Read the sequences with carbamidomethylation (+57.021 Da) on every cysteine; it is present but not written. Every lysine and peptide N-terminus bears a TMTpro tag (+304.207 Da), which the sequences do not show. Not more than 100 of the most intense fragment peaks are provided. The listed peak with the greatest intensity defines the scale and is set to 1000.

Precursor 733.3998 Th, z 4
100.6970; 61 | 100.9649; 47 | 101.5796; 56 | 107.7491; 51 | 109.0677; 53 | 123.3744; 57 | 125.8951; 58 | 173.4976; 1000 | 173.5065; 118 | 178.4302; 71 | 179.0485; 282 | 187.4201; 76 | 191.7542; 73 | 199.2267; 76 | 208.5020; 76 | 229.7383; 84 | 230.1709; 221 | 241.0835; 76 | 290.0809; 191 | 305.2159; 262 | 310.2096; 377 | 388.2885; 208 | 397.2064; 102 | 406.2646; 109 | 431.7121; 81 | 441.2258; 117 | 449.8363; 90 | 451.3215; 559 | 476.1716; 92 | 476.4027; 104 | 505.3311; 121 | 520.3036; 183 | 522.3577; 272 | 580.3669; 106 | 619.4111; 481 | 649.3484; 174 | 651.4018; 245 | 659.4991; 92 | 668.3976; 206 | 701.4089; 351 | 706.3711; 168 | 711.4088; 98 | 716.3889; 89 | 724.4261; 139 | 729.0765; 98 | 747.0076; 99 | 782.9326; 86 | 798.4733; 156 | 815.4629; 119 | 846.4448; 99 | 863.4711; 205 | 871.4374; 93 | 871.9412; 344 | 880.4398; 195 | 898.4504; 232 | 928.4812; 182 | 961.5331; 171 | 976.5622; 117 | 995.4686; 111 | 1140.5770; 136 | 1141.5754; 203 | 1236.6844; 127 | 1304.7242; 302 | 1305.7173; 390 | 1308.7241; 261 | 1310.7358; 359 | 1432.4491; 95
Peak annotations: {"451.3215": "y1", "522.3577": "y2", "619.4111": "y3", "310.2096": "y3(2+)", "976.5622": "y6", "520.3036": "b3", "649.3484": "b4", "706.3711": "b5", "880.4398": "b7", "995.4686": "b8", "871.9412": "b12(2+)", "928.4812": "b13(2+)", "505.3311": "y2-17", "305.2159": "cleaved tag"}
Assignment: GSAEGSSDEEGKLVIDEPAK - 0.99
Modified residues: only the fixed ones
Chemical formula: C107[13C]21H211N25[15N]6O45
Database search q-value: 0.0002
Measured neutral mass: 2929.570 Da
Residues whose order the peaks leave open: G1-A3, E9-K12, I15-E17
Probably co-isolated: TVYFAEK/2 at m/z 733.43, with y2 580.3669, y3 651.4018, b3 668.3976, y4 798.4733, b4 815.4629, y5 961.5331

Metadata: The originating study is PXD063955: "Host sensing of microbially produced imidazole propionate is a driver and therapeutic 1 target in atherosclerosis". The sample derives from Mus musculus. Digestion: trypsin. Run on Orbitrap Fusion, fragmented with HCD.